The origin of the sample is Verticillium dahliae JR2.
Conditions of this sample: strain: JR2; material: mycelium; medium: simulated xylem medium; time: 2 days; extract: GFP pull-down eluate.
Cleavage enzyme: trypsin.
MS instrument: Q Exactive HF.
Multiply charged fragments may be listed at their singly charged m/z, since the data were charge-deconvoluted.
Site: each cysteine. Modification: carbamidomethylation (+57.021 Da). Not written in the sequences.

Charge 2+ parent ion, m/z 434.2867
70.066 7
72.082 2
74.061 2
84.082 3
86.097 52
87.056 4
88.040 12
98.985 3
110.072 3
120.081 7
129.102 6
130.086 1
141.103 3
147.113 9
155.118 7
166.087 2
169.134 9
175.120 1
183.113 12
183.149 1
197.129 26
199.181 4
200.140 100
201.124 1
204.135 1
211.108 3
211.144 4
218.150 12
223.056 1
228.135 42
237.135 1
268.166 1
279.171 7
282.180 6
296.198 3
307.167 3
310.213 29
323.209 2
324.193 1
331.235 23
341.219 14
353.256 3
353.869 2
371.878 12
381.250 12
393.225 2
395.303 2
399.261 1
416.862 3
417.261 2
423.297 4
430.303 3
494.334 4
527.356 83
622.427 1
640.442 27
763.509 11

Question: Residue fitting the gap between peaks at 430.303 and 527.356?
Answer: The two peaks differ by 97.053; this matches proline (P), residue mass 97.053.

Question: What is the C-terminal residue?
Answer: Lysine, symbol K.

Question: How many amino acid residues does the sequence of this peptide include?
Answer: The peptide is 8 residues long.

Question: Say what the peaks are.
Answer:
- y1 +K, 147.113
- y2 +A, 218.150
- y3 +I, 331.235
- y4 +V, 430.303
- y5 +P, 527.356
- y6 +I, 640.442
- b2 +NL, 228.135
- b3 +I, 341.219
- y1-H2O, 129.102
- y1-NH3, 130.086
- y2-NH3, 201.124
- b2-NH3, 211.108
- b3-H2O, 323.209
- b3-NH3, 324.193
- a1, 87.056
- a2, 200.140
- internal-PV-CO, 169.134
- internal-IP-CO, 183.149
- internal-PV, 197.129
- internal-IP, 211.144
- internal-IPV, 310.213
- internal-PVIA, 381.250
- internal-LIPV, 423.297
- imm P, 70.066
- imm V, 72.082
- imm K-NH3, 84.082
- imm L/I, 86.097

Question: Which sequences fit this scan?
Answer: NLIPVIAK
Conf.: very high, 99%
Other candidates: -